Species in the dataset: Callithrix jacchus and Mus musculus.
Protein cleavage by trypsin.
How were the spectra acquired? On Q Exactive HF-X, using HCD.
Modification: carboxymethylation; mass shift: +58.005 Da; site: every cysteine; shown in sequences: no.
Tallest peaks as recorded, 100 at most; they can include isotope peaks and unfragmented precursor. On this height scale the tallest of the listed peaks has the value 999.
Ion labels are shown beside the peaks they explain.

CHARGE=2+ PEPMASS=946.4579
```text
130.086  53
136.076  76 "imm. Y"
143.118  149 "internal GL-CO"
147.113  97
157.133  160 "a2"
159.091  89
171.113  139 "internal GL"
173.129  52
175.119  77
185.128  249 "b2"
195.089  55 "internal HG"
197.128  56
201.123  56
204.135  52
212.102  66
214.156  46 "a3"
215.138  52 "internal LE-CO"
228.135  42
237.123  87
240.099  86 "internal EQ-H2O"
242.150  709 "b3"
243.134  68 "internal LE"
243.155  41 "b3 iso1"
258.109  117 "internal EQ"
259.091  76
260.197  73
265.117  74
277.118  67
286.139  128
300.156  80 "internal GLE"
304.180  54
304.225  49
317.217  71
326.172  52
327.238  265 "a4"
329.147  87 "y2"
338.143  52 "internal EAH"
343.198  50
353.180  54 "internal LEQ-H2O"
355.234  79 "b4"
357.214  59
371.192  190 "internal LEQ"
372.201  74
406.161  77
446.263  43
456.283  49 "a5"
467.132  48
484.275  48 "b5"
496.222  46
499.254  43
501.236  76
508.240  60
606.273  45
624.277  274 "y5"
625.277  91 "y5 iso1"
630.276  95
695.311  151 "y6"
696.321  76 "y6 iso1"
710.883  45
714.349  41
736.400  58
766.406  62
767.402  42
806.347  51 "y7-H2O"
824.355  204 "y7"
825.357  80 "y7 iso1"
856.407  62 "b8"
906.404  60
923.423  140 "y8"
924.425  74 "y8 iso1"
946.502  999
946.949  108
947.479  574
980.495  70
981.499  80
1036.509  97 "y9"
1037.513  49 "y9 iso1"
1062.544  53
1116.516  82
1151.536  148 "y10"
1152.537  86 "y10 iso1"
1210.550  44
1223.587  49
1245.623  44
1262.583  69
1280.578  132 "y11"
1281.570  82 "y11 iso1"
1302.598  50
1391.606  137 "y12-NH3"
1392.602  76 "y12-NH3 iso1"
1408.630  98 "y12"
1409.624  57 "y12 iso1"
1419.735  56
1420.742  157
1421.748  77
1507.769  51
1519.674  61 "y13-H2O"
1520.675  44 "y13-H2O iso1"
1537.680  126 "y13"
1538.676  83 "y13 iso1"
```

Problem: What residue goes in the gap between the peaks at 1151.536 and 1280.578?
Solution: Observed 129.042, residue mass 129.043, matched to glutamate (E).

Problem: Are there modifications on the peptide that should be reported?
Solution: No.

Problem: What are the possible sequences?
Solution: IAGLEQEDLVEAHGTFY
Confidence: firm